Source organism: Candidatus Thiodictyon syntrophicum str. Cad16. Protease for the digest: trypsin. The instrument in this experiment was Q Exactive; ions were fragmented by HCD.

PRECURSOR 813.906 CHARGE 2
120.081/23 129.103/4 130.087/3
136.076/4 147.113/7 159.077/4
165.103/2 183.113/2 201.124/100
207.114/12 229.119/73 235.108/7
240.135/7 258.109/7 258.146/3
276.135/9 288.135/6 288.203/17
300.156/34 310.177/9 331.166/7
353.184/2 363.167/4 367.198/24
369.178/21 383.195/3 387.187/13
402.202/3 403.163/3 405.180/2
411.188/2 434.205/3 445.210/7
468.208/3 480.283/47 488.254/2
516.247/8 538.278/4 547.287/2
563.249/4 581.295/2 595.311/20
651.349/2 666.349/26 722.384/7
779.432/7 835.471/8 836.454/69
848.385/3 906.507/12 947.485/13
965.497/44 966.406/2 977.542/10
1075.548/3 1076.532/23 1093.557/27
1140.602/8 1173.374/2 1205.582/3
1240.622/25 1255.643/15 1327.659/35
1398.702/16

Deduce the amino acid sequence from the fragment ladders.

Precursor: m/z 813.906; charge: 2+; neutral mass: 1625.797 Da.

y ions: C-terminus first, starting mass water plus a proton (19.018):
y1 147.113: +128.095 = K
y2 310.177: +163.064 = Y
y3 367.198: +57.021 = G
y4 480.283: +113.085 = L/I
y5 595.311: +115.028 = D
y6 666.349: +71.038 = A
y7 779.432: +113.083 = L/I
y8 836.454: +57.022 = G
y9 965.497: +129.043 = E
y10 1093.557: +128.060 = Q
y11 1240.622: +147.065 = F
y12 1327.659: +87.037 = S
y13 1398.702: +71.043 = A
Spacing between the final y ion and MH+: 228.10 = a gap, perhaps D + L/I, or E + V, or M + P, or N + N

b fragments, read from the N-terminus, starting with one proton (1.007):
b2 229.119: +228.112 = a gap, perhaps D + L/I, or E + V, or M + P
b3 300.156: +71.037 = A
b4 387.187: +87.031 = S
b ion 848.385: +461.198 = residues left unassigned

These steps get as far as [228.112 Da]ASFQEGLADLGYK, leaving the gaps open. Each L may be isoleucine.

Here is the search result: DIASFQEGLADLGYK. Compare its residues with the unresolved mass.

228.112 = DI (calculated 228.111)
Its calculated mass is 1625.794 Da, and the precursor gives 1625.797.

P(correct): 99%
Identified fragments: 120.08 = Imm-F | 129.10 = y1-H2O | 130.09 = y1-NH3 | 136.08 = Imm-Y | 147.11 = y1 | 159.08 = internal AS | 201.12 = a2 | 207.11 = internal SF-CO | 229.12 = b2 | 235.11 = internal SF | 258.11 = internal QE | 276.14 = internal FQ | 300.16 = b3 | 310.18 = y2 | 363.17 = internal SFQ | 367.20 = y3 | 369.18 = b4-H2O | 387.19 = b4 | 405.18 = internal FQE | 434.21 = internal ASFQ | 480.28 = y4 | 516.25 = b5-H2O | 538.28 = y10-H2O²⁺ | 547.29 = y10²⁺ | 595.31 = y5 | 666.35 = y6 | 779.43 = y7 | 836.45 = y8 | 848.39 = b8 | 947.49 = y9-H2O | 965.50 = y9 | 1075.55 = y10-H2O | 1076.53 = y10-NH3 | 1093.56 = y10 | 1240.62 = y11 | 1327.66 = y12 | 1398.70 = y13